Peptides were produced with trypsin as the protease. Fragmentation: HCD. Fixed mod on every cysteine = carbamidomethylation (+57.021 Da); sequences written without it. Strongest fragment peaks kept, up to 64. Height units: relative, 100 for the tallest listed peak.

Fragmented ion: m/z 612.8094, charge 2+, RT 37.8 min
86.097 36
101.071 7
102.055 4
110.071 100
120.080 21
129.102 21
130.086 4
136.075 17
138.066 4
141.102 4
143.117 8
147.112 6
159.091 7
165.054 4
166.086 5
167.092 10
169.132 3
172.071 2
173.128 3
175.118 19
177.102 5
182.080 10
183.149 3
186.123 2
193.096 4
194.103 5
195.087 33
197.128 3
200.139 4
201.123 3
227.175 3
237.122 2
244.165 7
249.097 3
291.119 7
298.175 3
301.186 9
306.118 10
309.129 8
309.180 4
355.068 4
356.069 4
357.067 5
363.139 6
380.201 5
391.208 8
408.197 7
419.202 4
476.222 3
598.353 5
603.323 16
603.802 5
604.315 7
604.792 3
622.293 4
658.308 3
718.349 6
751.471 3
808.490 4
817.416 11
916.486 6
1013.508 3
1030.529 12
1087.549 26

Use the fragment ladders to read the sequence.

Given a precursor m/z of 612.8094 and a charge of 2+, the neutral mass equals 1223.604 Da.

Beginning at water plus a proton (19.018), read the y ions from the C-terminus:
y1 175.118: +156.100 = R
y 603.323: +428.205 = an unread stretch
y 718.349: +115.026 = D
y 817.416: +99.067 = V
y 916.486: +99.070 = V
y 1030.529: +114.043 = N
y 1087.549: +57.020 = G
Subtracting the last y ion from MH+: 137.06 = H

b ladder as read from the N-terminus, with a proton (1.007) as the base:
b2 195.087: +194.080 = tentatively G + H, order unknown
b3 309.129: +114.042 = N
b4 408.197: +99.068 = V
b6 622.293: +214.096 = tentatively D + V, order unknown

Reading, N- to C-terminus: HGNVVD(428.205 Da)R (unresolved stretches are given as masses).

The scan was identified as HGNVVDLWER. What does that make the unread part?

428.205 = LWE (calculated 428.206)
Whole peptide: calculated 1223.605 Da, measured 1223.604.

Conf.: 99%
Ions assigned: L/I immonium at 86.10, E immonium at 102.06, H immonium at 110.07, W immonium at 159.09, a2 at 167.09, internal GN at 172.07, y1 at 175.12, b2 at 195.09, b3-H2O at 291.12, b3 at 309.13, a4 at 380.20, b4 at 408.20, y4 at 603.32, precursor-H2O^2 at 603.80, b6 at 622.29, y5 at 718.35, y6 at 817.42, y7 at 916.49, y8-NH3 at 1013.51, y8 at 1030.53, y9 at 1087.55